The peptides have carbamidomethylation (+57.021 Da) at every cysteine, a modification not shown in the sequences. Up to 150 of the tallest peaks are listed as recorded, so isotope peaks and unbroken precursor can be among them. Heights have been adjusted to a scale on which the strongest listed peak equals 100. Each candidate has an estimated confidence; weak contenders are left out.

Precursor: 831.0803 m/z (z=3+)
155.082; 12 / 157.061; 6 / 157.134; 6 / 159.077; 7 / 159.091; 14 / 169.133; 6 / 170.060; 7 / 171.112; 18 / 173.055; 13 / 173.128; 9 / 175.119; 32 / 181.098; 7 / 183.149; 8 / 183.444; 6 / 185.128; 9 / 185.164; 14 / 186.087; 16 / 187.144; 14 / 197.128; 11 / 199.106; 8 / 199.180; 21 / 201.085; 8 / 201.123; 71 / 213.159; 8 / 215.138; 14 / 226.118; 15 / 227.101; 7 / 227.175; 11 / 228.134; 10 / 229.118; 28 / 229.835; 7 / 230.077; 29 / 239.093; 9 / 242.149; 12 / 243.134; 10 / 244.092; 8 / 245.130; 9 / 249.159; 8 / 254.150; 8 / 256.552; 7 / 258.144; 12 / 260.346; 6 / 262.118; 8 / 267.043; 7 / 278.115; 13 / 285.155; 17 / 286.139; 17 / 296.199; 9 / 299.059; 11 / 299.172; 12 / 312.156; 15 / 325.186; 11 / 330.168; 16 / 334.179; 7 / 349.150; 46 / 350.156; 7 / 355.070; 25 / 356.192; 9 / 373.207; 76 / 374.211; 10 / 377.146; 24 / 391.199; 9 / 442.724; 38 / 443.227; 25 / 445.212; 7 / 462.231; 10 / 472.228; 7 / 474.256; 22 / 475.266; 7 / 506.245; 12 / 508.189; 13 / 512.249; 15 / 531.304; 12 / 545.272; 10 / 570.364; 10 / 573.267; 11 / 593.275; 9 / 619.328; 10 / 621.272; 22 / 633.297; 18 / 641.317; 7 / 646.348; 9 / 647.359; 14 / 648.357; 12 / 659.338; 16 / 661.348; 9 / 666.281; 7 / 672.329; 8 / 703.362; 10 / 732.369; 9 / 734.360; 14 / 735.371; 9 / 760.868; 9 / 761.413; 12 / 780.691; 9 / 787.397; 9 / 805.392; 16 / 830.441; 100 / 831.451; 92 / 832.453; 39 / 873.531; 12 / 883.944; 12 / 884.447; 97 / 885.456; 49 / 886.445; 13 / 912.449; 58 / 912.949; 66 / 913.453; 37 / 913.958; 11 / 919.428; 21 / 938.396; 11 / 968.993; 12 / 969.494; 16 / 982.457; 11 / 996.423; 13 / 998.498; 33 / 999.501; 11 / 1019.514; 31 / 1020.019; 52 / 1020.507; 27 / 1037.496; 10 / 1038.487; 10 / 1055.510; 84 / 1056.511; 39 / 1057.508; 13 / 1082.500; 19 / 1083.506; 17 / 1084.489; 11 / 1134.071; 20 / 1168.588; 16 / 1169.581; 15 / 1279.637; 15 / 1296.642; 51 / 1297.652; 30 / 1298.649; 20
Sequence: DGGFMLLANYIGALGNPQNAKPET, very high
Mods: none; Chemical formula: C110H171N29O35S; Precursor error: -0.9 ppm; Share of listed intensity explained: 39%; Backbone bonds with an ion: 17 of 23; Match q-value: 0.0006; From protein: Heme-binding-like protein At3g10130, chloroplastic (LOC107802215, A0A1S4AX09); Protein positions: 49-72; Measured neutral mass: 2490.219 Da; Order not fixed by the main ion series: D1-G2, G12-A13, N19-A20, K21-T24
Annotation: 474.256 -> y4 | 659.338 -> y6 | 330.168 -> y6²⁺ | 787.397 -> y7 | 884.447 -> y8 | 442.724 -> y8²⁺ | 998.498 -> y9 | 1055.510 -> y10 | 1168.588 -> y11 | 1296.642 -> y13 | 173.055 -> b2 | 230.077 -> b3 | 377.146 -> b4 | 508.189 -> b5 | 621.272 -> b6 | 734.360 -> b7 | 805.392 -> b8 | 919.428 -> b9 | 1082.500 -> b10 | 229.118 -> y4-NH3²⁺ | 641.317 -> y6-H2O | 1037.496 -> y10-H2O | 1038.487 -> y10-NH3 | 1279.637 -> y13-NH3 | 349.150 -> a4 | 593.275 -> a6 | 242.149 -> internal IGA | 262.118 -> internal GGF | 285.155 -> internal LGN | 299.172 -> internal LAN | 356.192 -> internal ALGN | 391.199 -> internal NYI | 462.231 -> internal LANY | 350.156 -> a4+i | 443.227 -> y8²⁺+i | 735.371 -> b7+i | 885.456 -> y8+i | 999.501 -> y9+i | 1056.511 -> y10+i | 1057.508 -> y10+2i | 1083.506 -> b10+i | 1169.581 -> y11+i | 1297.652 -> y13+i | 1298.649 -> y13+2i

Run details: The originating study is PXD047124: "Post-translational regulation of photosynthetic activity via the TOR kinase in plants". Taxonomy: Nicotiana benthamiana. Conditions of this sample: material: leaf; treatment: biotin labelling; time: 2 h; extract: streptavidin enrichment of biotinylated proteins. Proteolysis was carried out with trypsin. The instrument in this experiment was Q Exactive; ions were fragmented by HCD.